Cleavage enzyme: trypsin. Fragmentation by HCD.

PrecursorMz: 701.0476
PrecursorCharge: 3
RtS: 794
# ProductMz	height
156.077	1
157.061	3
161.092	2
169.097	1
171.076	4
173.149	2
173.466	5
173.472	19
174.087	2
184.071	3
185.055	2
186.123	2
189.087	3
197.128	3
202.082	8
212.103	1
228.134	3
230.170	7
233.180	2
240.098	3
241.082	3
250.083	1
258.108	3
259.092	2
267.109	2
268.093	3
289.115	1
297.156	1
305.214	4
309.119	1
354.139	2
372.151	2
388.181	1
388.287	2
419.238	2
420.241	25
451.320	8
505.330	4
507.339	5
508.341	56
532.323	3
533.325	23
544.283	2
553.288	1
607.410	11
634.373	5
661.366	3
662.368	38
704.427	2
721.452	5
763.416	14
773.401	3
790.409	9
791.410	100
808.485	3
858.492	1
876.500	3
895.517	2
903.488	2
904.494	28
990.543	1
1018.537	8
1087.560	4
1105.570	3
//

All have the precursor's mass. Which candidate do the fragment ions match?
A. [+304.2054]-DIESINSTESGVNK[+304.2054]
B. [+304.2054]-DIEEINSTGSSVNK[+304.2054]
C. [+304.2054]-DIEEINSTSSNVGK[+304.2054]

Selected: C, [+304.2054]-DIEEINSTSSNVGK[+304.2054]. Tally of matched b and y ions: 6 for A, 9 for B and 13 for C.

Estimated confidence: near certain, 99%
Fragment matches: int. ST-CO 161.092; int. ST-H2O 171.076; int. NS-CO 174.087; int. NS-H2O 184.071; int. ST 189.087; int. NS 202.082; int. IN 228.134; int. EE-H2O 241.082; int. EE 259.092; int. SSN 289.115; whole tag 305.214; int. SSNV 388.181; b1 420.241; y1 451.320; a2 505.330; y2 508.341; b2 533.325; y3 607.410; a3 634.373; b3 662.368; y4-NH3 704.427; y4 721.452; a4 763.416; b4-H2O 773.401; b4 791.410; y5 808.485; a5 876.500; y6 895.517; b5 904.494; a6 990.543; b6 1018.537; b7-H2O 1087.560; b7 1105.570